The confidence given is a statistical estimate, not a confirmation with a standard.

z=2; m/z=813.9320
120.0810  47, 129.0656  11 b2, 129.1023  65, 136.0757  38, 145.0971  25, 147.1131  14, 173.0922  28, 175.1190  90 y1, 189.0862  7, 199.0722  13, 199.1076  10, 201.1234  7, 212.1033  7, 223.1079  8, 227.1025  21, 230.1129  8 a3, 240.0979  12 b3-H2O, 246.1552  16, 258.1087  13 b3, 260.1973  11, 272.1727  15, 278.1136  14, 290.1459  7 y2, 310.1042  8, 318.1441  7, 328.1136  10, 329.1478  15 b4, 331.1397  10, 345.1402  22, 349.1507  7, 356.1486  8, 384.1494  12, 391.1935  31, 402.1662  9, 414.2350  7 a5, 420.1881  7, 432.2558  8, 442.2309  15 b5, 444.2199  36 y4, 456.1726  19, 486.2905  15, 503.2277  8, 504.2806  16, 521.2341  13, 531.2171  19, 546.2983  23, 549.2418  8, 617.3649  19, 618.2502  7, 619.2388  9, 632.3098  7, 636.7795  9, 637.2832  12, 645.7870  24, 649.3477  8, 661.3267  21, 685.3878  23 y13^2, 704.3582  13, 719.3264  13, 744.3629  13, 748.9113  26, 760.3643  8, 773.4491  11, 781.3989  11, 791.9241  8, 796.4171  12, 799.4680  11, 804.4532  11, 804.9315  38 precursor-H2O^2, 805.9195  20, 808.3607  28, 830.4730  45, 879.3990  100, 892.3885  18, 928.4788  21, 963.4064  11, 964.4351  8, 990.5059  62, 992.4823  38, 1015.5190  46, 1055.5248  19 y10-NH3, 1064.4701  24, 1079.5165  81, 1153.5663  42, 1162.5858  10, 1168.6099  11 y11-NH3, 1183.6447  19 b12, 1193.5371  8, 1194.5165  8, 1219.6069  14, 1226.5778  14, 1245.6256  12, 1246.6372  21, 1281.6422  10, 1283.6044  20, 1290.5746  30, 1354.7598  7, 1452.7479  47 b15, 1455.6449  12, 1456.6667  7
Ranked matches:
  GAEALLSNTGLRPGDR (0.90)
Intensity explained: 19%
Cleavages seen: 7 of 15
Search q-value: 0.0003
Source protein: Luciferin 4-monooxygenase (100121108, A0A7M7G9N2)
Location: 84-99
Stretches of unproven order: G1-A2, L6-R12, P13-G14
Probably mixed in: TAGDGFSIAM(ox)DNSVAR, charge 2, m/z 814.37; its peaks: b2 173.0922, y2 246.1552, b4 345.1402, y4 432.2558, y5 546.2983, y6 661.3267, y7 808.3607, y8 879.3990, y9 992.4823, y10 1079.5165, y11 1226.5778, y12 1283.6044

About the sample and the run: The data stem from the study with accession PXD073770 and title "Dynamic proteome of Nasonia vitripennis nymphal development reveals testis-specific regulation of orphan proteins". Material from Nasonia vitripennis was analysed. Proteolytic enzyme: trypsin. What were the spectra measured on? Q Exactive HF.